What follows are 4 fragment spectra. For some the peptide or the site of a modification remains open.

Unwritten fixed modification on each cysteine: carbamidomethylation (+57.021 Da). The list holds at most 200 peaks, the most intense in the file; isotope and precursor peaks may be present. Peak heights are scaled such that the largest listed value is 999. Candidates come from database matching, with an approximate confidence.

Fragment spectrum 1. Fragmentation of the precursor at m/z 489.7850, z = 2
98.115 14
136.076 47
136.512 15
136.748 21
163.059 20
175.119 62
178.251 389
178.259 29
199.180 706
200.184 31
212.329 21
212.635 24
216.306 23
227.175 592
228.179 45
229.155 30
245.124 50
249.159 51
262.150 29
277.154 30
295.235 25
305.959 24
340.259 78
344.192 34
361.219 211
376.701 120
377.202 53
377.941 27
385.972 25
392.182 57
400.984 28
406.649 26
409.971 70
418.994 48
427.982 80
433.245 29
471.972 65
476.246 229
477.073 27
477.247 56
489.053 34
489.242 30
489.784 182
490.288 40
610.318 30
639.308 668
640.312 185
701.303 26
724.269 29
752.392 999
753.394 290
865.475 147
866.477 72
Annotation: y2 at 262.15; y5 at 639.31; y6 at 752.39; y6^2 at 376.70; y7 at 865.48; y7^2 at 433.25; b2 at 227.18; b3 at 340.26; y2-NH3 at 245.12; a2 at 199.18; precursor^2 at 489.78; a2 isotope at 200.18; b2 isotope at 228.18; y6^2 isotope at 377.20; precursor^2 isotope at 490.29; y5 isotope at 640.31; y6 isotope at 753.39; y7 isotope at 866.48
Shortlist: {"LLLTEFRS": "strong, 90%"}
Cleavages seen: 4 of 7 | Protein's organism: Homo sapiens | Neutral mass: 977.555 Da | Order not fixed by the main ion series: T4-F6, R7-S8

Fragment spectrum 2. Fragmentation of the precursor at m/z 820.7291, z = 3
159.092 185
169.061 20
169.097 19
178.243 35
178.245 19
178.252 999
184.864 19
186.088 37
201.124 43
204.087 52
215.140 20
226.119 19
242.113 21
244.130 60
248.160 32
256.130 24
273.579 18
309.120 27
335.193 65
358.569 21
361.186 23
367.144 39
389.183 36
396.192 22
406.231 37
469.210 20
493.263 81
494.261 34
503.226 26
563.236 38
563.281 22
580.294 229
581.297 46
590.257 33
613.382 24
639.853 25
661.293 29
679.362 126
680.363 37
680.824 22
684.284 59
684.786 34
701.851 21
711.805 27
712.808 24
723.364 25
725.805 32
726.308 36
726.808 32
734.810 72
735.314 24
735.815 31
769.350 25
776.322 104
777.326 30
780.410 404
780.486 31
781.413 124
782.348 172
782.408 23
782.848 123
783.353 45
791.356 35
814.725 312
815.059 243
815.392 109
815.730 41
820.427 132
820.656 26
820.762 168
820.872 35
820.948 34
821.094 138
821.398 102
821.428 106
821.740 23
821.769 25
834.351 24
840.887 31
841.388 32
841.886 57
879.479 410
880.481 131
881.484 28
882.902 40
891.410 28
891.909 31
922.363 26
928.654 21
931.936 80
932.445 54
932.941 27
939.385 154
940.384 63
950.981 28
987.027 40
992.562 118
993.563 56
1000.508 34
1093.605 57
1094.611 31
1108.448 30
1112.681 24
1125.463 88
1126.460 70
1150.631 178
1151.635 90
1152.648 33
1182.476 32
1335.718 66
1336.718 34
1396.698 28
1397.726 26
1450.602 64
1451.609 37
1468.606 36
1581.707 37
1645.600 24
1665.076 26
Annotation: y2 at 248.16; y3 at 335.19; y4 at 406.23; y5 at 493.26; y6 at 580.29; y7 at 679.36; y8 at 780.41; y9 at 879.48; y10 at 992.56; y11 at 1093.61; y12 at 1150.63; y13^2 at 639.85; y14 at 1335.72; y6 isotope at 581.30; y7 isotope at 680.36; y8 isotope at 781.41; y9 isotope at 880.48; y9 2nd isotope at 881.48; y10 isotope at 993.56; y11 isotope at 1094.61; y12 isotope at 1151.64; y14 isotope at 1336.72
Shortlist: {"DTAM(+15.99)FFAHWGQGTLVTVSSASTK via the M+2 peak": "strong, 85%", "DTAMFFAHW(+15.99)GQGTLVTVSSASTK via the M+2 peak": "very weak, 10%"}
Cleavages seen: 13 of 22 | Protein's organism: Homo sapiens | Neutral mass: 2459.165 Da (M+2 peak) | Order not fixed by the main ion series: D1-W9, T22-K23

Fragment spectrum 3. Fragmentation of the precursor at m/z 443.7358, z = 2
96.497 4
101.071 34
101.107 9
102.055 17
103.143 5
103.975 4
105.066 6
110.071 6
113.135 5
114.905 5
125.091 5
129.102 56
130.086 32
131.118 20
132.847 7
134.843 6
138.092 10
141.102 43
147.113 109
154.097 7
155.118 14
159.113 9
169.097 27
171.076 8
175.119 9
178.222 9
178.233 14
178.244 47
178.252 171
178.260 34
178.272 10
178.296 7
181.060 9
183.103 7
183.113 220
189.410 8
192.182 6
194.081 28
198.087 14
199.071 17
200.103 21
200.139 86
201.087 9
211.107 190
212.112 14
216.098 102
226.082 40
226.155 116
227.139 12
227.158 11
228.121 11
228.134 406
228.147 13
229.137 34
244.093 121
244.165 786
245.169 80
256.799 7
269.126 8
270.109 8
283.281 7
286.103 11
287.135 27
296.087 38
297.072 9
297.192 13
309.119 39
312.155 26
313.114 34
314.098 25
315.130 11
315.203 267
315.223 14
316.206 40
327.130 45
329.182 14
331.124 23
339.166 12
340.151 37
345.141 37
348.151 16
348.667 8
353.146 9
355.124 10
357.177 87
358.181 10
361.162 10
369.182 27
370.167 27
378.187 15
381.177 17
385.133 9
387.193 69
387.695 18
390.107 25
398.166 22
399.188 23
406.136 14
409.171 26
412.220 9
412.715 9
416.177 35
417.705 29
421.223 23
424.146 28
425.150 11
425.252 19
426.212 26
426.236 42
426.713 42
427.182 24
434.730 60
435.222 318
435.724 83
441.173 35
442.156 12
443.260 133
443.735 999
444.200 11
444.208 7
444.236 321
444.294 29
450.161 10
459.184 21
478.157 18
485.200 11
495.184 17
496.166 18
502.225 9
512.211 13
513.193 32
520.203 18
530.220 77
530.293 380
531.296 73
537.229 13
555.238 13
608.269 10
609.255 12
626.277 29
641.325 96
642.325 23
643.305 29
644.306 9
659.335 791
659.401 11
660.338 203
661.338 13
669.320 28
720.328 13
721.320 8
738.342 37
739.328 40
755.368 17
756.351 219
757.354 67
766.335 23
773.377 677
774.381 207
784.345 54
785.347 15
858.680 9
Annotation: -
Shortlist: no peptide assigned
Neutral mass: 885.457 Da

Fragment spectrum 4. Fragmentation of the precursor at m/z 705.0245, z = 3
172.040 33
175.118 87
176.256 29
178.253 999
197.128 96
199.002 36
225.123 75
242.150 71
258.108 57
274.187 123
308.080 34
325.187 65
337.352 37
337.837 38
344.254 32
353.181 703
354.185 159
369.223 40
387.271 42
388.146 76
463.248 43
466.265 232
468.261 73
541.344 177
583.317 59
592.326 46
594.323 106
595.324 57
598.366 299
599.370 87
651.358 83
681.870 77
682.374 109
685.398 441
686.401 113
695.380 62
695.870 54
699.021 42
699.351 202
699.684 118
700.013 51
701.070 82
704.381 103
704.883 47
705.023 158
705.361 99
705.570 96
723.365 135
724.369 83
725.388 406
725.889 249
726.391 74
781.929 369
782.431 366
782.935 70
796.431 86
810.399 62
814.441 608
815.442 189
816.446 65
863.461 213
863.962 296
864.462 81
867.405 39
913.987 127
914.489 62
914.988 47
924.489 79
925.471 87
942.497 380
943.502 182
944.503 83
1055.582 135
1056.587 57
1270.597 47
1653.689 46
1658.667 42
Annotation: y1 at 175.12; y3 at 369.22; y6 at 651.36; y8^2 at 468.26; y11^2 at 681.87; y12^2 at 725.39; y13^2 at 781.93; y14^2 at 863.46; y15^2 at 913.99; b4 at 388.15; precursor-H2O^3 at 699.02; precursor-NH3^3 at 699.35; precursor^3 at 705.02; y11^2 isotope at 682.37; precursor-NH3^3 isotope at 699.68; precursor-NH3^3 2nd isotope at 700.01; precursor^3 isotope at 705.36; y12^2 isotope at 725.89; y12^2 2nd isotope at 726.39; y13^2 isotope at 782.43; y13^2 2nd isotope at 782.94; y14^2 isotope at 863.96; y14^2 2nd isotope at 864.46; y15^2 isotope at 914.49; y15^2 2nd isotope at 914.99
Shortlist: {"DGNTYLSWLQQRPGQPPR": "very strong, 98%"}
Cleavages seen: 9 of 17 | Neutral mass: 2112.052 Da | Order not fixed by the main ion series: D1-N3, W8-Q10, Q11-R12, P13-Q15

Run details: Origin (species): Homo sapiens. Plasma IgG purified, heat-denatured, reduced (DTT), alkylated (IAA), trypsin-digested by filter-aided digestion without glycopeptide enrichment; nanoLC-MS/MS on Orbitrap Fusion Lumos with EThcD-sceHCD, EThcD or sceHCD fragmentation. Proteins were proteolysed with trypsin. The fragmentation method was HCD, and the measurements were made on Orbitrap Fusion Lumos.